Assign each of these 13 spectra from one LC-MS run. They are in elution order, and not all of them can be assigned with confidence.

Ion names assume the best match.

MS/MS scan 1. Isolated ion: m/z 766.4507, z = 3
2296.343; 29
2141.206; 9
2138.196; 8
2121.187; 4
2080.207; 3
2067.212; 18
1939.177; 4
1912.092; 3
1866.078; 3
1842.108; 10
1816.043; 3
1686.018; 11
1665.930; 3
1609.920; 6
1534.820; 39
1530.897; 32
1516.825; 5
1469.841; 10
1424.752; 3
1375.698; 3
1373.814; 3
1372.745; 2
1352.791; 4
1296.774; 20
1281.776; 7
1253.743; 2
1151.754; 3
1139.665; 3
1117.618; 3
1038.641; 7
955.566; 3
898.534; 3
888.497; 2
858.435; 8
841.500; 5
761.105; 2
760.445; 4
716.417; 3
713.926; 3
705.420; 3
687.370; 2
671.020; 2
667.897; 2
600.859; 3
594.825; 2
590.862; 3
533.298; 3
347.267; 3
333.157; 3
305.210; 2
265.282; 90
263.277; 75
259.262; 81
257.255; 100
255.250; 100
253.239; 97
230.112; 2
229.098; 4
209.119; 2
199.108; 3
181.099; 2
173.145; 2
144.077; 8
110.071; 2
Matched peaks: y(2) (230.11), b(6)^2 (590.86), y(9)^2 (594.83), b(8)-H2O^2 (667.90), b(9)^2 (705.42), prec-H2O^3 (760.45), y(5) (888.50), b(4) (1038.64), y(8) (1117.62), b(7) (1281.78), b(8) (1352.79), b(10) (1842.11), b(11) (1939.18)
Peptide call: [TMTpro]-K[TMTpro]TEAAATAGK[TMTpro]PEPN
Assignment confidence: likely, 65%

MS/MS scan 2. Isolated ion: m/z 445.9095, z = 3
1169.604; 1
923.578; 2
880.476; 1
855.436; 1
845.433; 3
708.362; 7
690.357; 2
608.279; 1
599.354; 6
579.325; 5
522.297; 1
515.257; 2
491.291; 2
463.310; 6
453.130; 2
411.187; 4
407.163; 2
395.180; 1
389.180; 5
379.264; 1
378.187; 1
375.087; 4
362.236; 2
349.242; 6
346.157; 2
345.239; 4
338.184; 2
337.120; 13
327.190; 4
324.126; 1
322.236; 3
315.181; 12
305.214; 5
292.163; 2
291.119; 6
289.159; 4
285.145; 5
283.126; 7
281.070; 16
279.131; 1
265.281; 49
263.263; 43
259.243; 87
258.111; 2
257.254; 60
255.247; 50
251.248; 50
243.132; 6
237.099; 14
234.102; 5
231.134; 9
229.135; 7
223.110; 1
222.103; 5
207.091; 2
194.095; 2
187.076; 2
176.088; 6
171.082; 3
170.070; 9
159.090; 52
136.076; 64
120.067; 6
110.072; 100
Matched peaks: imm H (110.07), imm Y (136.08), imm W (159.09), whole tag (305.21), y(2) (338.18), b(1) (491.29), y(4) (522.30), y(5) (579.33), y(6)-H2O (690.36), y(6) (708.36), y(7) (845.43)
Peptide call: [TMTpro]-WHEGALYR
Assignment confidence: toss-up, 45%

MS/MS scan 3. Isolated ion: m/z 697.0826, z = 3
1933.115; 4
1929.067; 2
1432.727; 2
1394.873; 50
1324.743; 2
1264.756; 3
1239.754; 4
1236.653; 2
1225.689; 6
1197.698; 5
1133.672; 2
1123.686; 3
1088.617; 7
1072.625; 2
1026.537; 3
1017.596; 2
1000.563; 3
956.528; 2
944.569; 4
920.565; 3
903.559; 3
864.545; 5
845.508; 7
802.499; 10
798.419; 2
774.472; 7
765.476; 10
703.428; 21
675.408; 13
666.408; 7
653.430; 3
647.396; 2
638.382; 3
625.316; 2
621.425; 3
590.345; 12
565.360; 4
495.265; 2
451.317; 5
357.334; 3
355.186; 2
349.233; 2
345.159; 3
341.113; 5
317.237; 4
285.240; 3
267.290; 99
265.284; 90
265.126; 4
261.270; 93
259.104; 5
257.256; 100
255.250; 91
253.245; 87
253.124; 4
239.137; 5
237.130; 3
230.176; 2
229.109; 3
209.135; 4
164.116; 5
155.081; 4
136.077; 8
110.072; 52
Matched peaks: imm H (110.07), y(1) (451.32), y(2) (565.36), b(3) (590.35), y(3) (666.41), b(4) (703.43), y(4) (765.48), b(5) (802.50), y(5) (864.55), b(6) (903.56), b(7)-NH3 (1000.56), b(7) (1017.60), y(7) (1072.63), b(8) (1088.62), b(9) (1225.69), b(10) (1324.74)
Peptide call: [TMTpro]-DGLIVTNAHVVTNK[TMTpro]
Assignment confidence: near certain, 99%
Explained intensity: 17%
Protein: Serine protease HTRA1 (Htra1, A0A8C2MY60)
Cleavage: one end was not made by the enzyme
Residues whose order the peaks leave open: D1-L3

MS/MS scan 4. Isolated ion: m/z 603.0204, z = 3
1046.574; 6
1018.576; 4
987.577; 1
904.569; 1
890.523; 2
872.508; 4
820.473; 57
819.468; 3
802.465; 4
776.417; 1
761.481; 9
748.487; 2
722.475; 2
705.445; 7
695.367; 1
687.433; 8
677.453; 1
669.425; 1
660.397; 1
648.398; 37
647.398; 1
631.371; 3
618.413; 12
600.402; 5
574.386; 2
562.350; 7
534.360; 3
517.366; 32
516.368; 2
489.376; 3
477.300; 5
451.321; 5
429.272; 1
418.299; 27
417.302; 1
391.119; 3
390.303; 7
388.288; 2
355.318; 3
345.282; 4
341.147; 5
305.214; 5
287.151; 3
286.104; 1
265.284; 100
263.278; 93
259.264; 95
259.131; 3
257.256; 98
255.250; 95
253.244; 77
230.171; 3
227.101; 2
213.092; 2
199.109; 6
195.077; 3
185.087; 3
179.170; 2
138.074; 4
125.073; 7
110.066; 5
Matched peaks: whole tag (305.21), a(1) (390.30), b(1) (418.30), y(1) (451.32), a(2) (489.38), b(2) (517.37), y(2) (534.36), b(3)-H2O (600.40), b(3) (618.41), y(3)-NH3 (631.37), y(3) (648.40), a(4) (677.45), b(4)-H2O (687.43), b(4) (705.45), y(4) (761.48), b(5)-H2O (802.47), b(5) (820.47), y(5)-H2O (872.51), y(5) (890.52), y(6) (987.58), a(7) (1018.58), b(7) (1046.57)
Peptide call: [TMTpro]-LVTSDPEINT[Dehydrated]K[TMTpro]
Assignment confidence: very likely, 90%
Explained intensity: 27%
Residues whose order the peaks leave open: none

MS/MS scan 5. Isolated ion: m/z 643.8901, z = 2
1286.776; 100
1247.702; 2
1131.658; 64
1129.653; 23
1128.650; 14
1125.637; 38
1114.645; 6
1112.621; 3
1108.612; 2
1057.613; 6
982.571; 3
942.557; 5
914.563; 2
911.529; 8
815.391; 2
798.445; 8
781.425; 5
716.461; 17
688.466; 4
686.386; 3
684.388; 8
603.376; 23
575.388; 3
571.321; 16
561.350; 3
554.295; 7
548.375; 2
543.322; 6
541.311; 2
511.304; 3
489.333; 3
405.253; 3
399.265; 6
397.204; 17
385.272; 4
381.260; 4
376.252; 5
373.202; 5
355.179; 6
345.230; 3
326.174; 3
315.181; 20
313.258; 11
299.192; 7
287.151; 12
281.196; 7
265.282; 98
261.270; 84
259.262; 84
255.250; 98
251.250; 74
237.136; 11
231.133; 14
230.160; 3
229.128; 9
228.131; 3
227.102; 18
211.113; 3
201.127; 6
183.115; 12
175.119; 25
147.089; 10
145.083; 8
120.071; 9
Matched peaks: y(1) (175.12), y(2)-NH3 (229.13), y(3) (345.23), b(1) (376.25), b(2) (489.33), y(5)-NH3 (554.30), y(5) (571.32), a(3) (575.39), b(3) (603.38), a(4) (688.47), b(4) (716.46), y(7)-NH3 (781.43), y(7) (798.45), y(8) (911.53), a(6) (914.56), b(6) (942.56), prec (1286.78)
Peptide call: [TMTpro]-ALNLPEVAR
Assignment confidence: likely, 75%

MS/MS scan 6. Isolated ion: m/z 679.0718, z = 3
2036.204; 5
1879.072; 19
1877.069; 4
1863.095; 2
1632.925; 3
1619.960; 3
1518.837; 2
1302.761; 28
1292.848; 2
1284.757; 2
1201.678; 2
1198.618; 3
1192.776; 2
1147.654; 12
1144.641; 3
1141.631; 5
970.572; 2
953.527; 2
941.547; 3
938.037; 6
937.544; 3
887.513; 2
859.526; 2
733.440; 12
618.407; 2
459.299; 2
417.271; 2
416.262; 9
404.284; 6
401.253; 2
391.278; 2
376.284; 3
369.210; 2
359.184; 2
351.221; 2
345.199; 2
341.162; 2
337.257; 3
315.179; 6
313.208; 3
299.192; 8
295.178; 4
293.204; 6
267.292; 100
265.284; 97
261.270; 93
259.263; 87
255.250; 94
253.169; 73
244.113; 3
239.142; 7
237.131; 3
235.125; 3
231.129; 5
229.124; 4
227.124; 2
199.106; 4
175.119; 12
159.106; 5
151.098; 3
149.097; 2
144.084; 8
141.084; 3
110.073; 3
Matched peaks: y(1) (175.12), a(1) (376.28), b(1) (404.28), y(3) (416.26), b(3) (618.41), b(4) (733.44), y(8)-H2O (1284.76), y(8) (1302.76), y(10) (1518.84), b(9) (1619.96)
Peptide call: [TMTpro]-VITDPEK[TMTpro]LDQIR
Assignment confidence: likely, 65%

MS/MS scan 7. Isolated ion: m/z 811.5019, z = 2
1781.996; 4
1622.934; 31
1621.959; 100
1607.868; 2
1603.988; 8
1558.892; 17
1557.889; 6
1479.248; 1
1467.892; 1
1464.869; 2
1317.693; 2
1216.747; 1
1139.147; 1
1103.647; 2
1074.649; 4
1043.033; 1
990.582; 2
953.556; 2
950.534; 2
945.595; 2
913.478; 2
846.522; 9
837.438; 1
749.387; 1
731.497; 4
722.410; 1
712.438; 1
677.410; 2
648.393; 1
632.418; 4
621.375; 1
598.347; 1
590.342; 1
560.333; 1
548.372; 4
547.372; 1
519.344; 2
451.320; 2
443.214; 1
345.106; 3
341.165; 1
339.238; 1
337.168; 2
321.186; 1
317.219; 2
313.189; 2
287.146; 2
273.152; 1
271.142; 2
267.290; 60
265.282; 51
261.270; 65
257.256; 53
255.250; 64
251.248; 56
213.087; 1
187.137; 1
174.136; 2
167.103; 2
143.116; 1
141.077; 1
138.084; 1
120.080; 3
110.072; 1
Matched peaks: y(1) (451.32), b(2) (519.34), y(2) (548.37), b(3) (632.42), y(3) (677.41), b(4) (731.50), b(5) (846.52), b(6) (945.60), y(6) (990.58), b(7) (1074.65), y(7) (1103.65), y(8) (1216.75)
Peptide call: [TMTpro]-TLLVDVEPK[TMTpro]
Assignment confidence: very likely, 90%
Explained intensity: 6%
Protein: Small nuclear ribonucleoprotein Sm D1 (Snrpd1, A0A8C2MQG7)
Cleavage: one end was not made by the enzyme
Residues whose order the peaks leave open: none

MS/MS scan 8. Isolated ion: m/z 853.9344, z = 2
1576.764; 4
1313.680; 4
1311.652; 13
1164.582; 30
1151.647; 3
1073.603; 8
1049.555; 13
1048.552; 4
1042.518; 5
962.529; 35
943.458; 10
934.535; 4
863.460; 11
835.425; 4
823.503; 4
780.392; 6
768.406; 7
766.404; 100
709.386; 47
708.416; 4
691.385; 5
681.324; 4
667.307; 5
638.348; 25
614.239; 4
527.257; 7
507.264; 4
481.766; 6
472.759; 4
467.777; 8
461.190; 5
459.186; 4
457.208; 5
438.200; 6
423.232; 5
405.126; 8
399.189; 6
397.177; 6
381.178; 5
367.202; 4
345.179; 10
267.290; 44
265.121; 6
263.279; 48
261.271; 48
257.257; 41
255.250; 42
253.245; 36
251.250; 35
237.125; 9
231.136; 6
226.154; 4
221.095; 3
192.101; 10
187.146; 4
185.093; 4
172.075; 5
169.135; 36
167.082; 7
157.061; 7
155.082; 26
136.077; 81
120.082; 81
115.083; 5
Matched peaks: imm F (120.08), imm Y (136.08), GP internal (155.08), PVSD internal (399.19), b(3) (638.35), b(4) (709.39), b(5) (766.40), b(6) (863.46), a(7) (934.54), b(7) (962.53), b(8) (1049.56), b(9) (1164.58), b(10) (1311.65)
Peptide call: [TMTpro]-MTTAGPVSDFYTL
Assignment confidence: near certain, 99%
Explained intensity: 46%
Cleavage: one end was not made by the enzyme
Residues whose order the peaks leave open: M1-T3, Y11-L13

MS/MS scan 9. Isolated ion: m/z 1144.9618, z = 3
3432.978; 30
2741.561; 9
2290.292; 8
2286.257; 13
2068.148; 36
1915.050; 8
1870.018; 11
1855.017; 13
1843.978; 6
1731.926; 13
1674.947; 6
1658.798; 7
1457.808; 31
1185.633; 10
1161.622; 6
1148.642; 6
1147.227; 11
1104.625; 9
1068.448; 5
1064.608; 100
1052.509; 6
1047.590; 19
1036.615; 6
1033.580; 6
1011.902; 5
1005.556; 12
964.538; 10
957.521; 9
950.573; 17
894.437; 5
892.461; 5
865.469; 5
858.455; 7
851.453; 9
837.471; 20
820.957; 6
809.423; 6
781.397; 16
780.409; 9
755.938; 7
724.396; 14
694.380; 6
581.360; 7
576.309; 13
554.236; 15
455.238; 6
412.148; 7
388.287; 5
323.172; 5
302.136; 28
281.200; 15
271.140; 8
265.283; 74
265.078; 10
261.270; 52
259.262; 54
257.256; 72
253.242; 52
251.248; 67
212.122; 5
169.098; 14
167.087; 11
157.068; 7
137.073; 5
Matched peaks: y(3) (302.14), PPQ internal (323.17), PPQAC[Carbamidomethyl] internal (554.24), y(11)-H2O^2 (694.38), b(4) (724.40), b(5) (837.47), b(6) (950.57), a(7) (1036.62), b(7)-NH3 (1047.59), b(7) (1064.61), b(11) (1457.81), b(15) (1915.05), b(17)-NH3 (2068.15)
Peptide call: [TMTpro]-NFSAIINPPQAC[Carbamidomethyl]ILAIGASEDK[TMTpro]LVPAD
Assignment confidence: very likely, 90%
Explained intensity: 28%
Protein: Acetyltransferase component of pyruvate dehydrogenase complex (Dlat, G3H2H5)
Cleavage: one end was not made by the enzyme
Residues whose order the peaks leave open: N1-A4, P8-A11, C12-A15, I16-V24, P25-D27

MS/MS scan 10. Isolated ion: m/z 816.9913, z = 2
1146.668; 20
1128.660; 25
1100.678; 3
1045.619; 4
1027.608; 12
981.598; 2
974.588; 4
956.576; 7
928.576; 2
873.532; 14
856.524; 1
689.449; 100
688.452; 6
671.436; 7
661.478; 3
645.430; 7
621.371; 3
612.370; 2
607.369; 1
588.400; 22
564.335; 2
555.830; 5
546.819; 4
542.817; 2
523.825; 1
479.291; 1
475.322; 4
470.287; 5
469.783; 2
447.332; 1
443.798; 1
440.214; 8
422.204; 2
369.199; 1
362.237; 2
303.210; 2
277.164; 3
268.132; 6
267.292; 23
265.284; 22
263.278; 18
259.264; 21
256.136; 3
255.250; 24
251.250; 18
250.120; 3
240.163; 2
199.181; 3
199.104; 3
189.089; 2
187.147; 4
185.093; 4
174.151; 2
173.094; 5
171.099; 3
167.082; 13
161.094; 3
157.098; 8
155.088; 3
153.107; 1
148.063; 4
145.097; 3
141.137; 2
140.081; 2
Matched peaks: y(1) (148.06), PS-CO internal (157.10), PS-H2O internal (167.08), PS internal (185.09), b(1) (362.24), a(2) (447.33), b(2) (475.32), b(3) (588.40), b(4)-H2O (671.44), b(4) (689.45), b(6) (873.53), b(7)-H2O (956.58), b(7) (974.59), b(8)-H2O (1027.61), b(8) (1045.62), b(9)-H2O (1128.66), b(9) (1146.67)
Peptide call: [TMTpro]-GLLTPSTATLLLE
Assignment confidence: near certain, 99%
Explained intensity: 50%
Cleavage: one end was not made by the enzyme
Residues whose order the peaks leave open: P5-S6

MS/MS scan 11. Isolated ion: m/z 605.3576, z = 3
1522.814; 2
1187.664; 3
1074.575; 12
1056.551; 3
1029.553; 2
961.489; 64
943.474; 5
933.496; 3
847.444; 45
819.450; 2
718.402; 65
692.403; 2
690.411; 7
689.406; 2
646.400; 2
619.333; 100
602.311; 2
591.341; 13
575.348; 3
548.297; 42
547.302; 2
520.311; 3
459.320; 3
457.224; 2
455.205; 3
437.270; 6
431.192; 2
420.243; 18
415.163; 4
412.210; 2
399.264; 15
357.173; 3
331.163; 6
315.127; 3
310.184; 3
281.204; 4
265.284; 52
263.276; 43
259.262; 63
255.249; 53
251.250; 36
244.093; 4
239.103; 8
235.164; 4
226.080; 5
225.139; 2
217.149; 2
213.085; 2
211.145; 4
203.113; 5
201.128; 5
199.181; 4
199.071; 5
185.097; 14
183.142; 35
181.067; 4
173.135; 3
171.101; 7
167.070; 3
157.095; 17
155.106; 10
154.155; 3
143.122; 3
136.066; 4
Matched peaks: PL internal (211.15), EN-H2O internal (226.08), EN internal (244.09), ENI internal (357.17), b(1) (420.24), a(2) (520.31), b(2) (548.30), a(3) (591.34), b(3)-NH3 (602.31), b(3) (619.33), a(4) (690.41), b(4) (718.40), a(5) (819.45), b(5) (847.44), a(6) (933.50), b(6)-H2O (943.47), b(6) (961.49), b(7)-H2O (1056.55), b(7) (1074.58), b(8) (1187.66)
Peptide call: [TMTpro]-DQAVENILLSPLVV
Assignment confidence: near certain, 99%
Explained intensity: 47%
Cleavage: one end was not made by the enzyme
Residues whose order the peaks leave open: L9-V14

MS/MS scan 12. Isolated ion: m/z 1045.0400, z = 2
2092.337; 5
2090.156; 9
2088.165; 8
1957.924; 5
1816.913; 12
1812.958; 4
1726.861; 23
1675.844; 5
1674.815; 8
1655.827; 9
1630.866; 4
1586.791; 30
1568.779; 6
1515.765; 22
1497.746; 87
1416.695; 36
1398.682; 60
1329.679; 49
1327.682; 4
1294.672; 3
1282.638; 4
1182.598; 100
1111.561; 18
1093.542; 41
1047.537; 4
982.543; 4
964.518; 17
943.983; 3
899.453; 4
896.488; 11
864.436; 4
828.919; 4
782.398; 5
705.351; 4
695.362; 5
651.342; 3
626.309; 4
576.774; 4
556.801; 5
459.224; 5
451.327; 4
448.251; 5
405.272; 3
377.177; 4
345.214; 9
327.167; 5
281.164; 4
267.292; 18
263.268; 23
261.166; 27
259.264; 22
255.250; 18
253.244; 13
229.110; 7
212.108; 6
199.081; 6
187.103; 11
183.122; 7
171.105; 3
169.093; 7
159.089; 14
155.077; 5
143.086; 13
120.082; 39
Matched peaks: imm F (120.08), y(4) (345.21), b(3) (695.36), b(4) (782.40), b(6)-H2O (964.52), b(7)-H2O (1093.54), b(7) (1111.56), b(8) (1182.60), b(9) (1329.68), b(10)-H2O (1398.68), b(10) (1416.70), b(11)-H2O (1497.75), b(11) (1515.77), b(12)-H2O (1568.78), b(12) (1586.79), b(13)-H2O (1655.83), b(14)-H2O (1726.86)
Peptide call: [TMTpro]-NFESLSEAFSVASAAAAL
Assignment confidence: near certain, 99%
Explained intensity: 61%
Cleavage: one end was not made by the enzyme
Residues whose order the peaks leave open: N1-E3, L5-E7, S13-A14, A15-L18

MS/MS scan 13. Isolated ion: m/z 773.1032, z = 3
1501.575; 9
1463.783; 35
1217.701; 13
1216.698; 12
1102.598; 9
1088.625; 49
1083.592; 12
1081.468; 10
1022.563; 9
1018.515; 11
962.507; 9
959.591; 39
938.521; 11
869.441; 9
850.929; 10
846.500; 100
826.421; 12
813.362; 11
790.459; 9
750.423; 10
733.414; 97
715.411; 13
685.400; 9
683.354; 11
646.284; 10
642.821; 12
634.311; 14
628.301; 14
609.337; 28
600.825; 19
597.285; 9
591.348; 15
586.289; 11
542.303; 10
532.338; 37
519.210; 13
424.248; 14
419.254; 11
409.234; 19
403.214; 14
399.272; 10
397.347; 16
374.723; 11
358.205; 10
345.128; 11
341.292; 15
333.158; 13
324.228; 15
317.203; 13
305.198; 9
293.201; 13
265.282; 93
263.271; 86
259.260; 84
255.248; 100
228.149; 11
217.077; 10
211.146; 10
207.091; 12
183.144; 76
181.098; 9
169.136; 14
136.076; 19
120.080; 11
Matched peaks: PLL internal (324.23), b(2) (419.25), LEEM[Oxidation] internal (519.21), b(3) (532.34), b(5)-H2O (715.41), b(5) (733.41), b(6) (846.50), b(7) (959.59), y(10)-NH3 (1083.59), b(8) (1088.63), b(11) (1463.78)
Peptide call: [TMTpro]-GGISNILEEM[Oxidation]VVQPLLVSV
Assignment confidence: likely, 80%

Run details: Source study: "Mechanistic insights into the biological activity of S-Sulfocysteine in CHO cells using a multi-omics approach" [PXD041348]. The sample was sourced from Cricetulus griseus. Protease for the digest: trypsin. MS instrument: timsTOF Pro.